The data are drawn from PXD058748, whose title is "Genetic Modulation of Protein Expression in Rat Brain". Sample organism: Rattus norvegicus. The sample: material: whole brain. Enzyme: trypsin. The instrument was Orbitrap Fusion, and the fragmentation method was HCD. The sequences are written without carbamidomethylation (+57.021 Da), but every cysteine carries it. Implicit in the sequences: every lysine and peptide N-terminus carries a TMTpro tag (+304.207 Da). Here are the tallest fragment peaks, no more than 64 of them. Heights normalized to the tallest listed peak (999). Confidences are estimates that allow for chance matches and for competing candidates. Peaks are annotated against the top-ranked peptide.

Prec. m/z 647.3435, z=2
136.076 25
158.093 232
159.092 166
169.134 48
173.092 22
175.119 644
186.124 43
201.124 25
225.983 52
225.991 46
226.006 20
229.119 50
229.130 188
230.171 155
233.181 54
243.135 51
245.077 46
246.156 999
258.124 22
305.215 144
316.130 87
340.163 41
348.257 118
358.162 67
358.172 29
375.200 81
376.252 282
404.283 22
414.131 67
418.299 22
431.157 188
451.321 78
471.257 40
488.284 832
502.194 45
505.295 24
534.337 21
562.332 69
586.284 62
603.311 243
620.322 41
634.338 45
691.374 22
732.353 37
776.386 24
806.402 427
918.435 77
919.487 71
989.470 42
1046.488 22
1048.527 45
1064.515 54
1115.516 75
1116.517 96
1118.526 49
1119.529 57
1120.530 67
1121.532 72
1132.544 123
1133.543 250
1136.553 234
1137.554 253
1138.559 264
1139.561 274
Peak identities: 175.119: y1; 246.156: y2; 375.200: y3; 488.284: y4; 603.311: y5; 732.353: y6; 918.435: y7; 376.252: b1; 562.332: b2; 691.374: b3; 806.402: b4; 919.487: b5; 1048.527: b6; 158.093: y1-17; 229.130: y2-17; 358.172: y3-17; 471.257: y4-17; 586.284: y5-17; 348.257: a1; 534.337: a2; 201.124: internal DL-28; 229.119: internal DL; 243.135: internal LE; 245.077: internal ED; 316.130: internal WE; 358.162: internal EDL; 431.157: internal WED; 159.092: immonium W; 305.215: whole tag
Best match: AWEDLEAR (confident, 99%)
Monoisotopic mass: 1292.6686 Da
Precursor mass error: +3.0 ppm
Intensity explained: 65%
Bond coverage: 7 of 7
From protein: Centrosomal protein 170B (Cep170b, D4A1G8)
Measured neutral mass: 1292.672 Da
Residues the ladder does not order: none